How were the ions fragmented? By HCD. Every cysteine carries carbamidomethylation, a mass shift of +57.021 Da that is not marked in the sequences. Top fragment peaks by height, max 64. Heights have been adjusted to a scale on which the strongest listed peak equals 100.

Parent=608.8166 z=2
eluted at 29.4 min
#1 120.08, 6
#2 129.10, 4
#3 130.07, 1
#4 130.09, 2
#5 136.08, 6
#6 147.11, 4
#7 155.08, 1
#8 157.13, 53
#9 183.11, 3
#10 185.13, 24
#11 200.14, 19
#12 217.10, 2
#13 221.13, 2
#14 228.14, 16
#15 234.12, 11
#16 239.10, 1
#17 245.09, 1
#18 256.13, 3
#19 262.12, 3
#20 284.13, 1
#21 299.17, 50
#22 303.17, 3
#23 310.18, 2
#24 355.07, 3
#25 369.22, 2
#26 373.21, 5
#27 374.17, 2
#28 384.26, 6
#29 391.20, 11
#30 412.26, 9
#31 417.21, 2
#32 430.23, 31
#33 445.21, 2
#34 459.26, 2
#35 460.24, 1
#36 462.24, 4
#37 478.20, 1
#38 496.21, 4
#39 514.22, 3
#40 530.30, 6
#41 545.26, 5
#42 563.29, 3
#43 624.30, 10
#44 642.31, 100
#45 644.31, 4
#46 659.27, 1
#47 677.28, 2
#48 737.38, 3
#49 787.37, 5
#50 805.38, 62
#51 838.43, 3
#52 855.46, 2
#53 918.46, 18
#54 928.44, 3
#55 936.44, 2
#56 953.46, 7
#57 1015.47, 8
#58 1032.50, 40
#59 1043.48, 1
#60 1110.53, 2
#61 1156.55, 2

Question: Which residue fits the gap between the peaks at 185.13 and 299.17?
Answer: The spacing of 114.04 matches asparagine (N), whose residue mass is 114.04.

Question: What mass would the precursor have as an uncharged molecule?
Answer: In daltons, 1215.619, from (m/z − 1.00728) × 2.

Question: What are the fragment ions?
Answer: y1-H2O = 129.10, y1-NH3 = 130.09, Y immonium = 136.08, y1 = 147.11, int(GP) = 155.08, a2 = 157.13, b2 = 185.13, int(IN-CO) = 200.14, int(IN) = 228.14, int(GPE) = 284.13, b3 = 299.17, y3 = 373.21, a4 = 384.26, int(NLY) = 391.20, b4 = 412.26, y4 = 430.23, int(PDGPE) = 496.21, y5 = 545.26, y6-H2O = 624.30, y6 = 642.31, y7-H2O = 787.37, y7 = 805.38, y8 = 918.46, y9-NH3 = 1015.47, y9 = 1032.50

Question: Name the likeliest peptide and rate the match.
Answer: AINLYPDGPEK
Posterior probability: 99%